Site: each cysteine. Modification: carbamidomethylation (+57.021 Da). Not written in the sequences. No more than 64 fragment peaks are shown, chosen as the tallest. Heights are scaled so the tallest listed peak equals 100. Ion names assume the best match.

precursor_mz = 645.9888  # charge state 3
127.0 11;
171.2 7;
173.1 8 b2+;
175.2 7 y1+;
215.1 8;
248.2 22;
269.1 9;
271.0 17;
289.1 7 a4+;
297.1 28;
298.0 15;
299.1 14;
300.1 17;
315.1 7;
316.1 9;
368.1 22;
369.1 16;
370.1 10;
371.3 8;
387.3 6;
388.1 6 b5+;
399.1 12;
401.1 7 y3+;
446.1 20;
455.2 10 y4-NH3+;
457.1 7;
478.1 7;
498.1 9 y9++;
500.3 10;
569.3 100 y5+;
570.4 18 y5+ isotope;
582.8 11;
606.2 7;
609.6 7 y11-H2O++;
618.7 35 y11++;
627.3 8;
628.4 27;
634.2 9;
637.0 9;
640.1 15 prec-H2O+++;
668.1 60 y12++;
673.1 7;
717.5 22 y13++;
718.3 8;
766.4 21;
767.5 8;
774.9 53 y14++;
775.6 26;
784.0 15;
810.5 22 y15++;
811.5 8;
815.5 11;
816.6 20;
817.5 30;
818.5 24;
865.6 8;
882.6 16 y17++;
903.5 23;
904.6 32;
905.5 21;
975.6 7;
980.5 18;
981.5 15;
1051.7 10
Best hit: GDGSADVVQIRPGDPAPER
ID confidence: 0.99
Next best: none found
Elemental formula: C80H130N26O30; Calculated mass: 1934.9446 Da; Precursor mass error: -0.0 ppm; Explained intensity: 38%; Bond coverage: 10 of 18; Measured neutral mass: 1934.945 Da; Residues whose order the peaks leave open: G1-D2, G3-S4, Q9-I10, R11-D14, P15-A16, P17-E18

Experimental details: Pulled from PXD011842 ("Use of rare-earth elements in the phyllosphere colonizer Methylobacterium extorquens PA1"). In terms of species, the sample is from Methylorubrum extorquens PA1. Proteins were subjected to digestion with trypsin. The instrument was Orbitrap Fusion, and the fragmentation method was HCD. Fragment tolerance: 0.5 m/z.